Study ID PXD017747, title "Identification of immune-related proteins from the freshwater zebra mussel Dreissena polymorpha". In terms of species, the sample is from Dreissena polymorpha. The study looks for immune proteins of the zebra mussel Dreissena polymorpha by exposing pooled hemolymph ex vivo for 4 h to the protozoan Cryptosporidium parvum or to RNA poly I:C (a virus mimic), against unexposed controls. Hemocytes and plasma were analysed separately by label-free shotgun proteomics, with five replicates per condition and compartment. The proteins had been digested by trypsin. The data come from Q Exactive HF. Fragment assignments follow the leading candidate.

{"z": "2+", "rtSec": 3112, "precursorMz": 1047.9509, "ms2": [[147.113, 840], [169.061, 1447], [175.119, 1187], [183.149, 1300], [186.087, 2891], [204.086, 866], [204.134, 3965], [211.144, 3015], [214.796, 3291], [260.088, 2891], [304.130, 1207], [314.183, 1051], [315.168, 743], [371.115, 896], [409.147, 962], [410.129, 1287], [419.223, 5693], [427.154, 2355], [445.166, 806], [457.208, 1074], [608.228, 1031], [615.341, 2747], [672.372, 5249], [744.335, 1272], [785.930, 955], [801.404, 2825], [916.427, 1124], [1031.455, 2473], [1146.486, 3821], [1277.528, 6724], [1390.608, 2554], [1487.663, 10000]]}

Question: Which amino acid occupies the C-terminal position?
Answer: Lysine [K].

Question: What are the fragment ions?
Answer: 1487.663 y14 | 1277.528 y12 | 419.223 y4 | 672.372 y7 | 204.134 y2 | 1146.486 y11 | 211.144 internal-PI | 186.087 b2 | 260.088 internal-SGD | 801.404 y8 | 615.341 y6 | 1390.608 y13 | 1031.455 y10 | 427.154 b5-18 | 169.061 b2-17 | 183.149 internal-PI-28 | 744.335 y14^2 | 916.427 y9 | 457.208 internal-PIMD | 314.183 y3-18 | 608.228 b6 | 147.113 y1 | 445.166 b5 | 315.168 y3-17

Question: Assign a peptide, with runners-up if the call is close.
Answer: GQSGDYPIMDDDEGPVSQGK
Confidence: firm

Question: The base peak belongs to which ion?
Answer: At m/z 1487.663 the ion is y14, which denotes the last 14 residues (PIMDDDEGPVSQGK), charge 1+.

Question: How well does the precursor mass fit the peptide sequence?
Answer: Compared with the calculated m/z (1047.9497), the error amounts to +1.2 ppm.

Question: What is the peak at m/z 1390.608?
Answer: Peak at m/z 1390.608, assigned y13: the last 13 residues (IMDDDEGPVSQGK), charge 1+.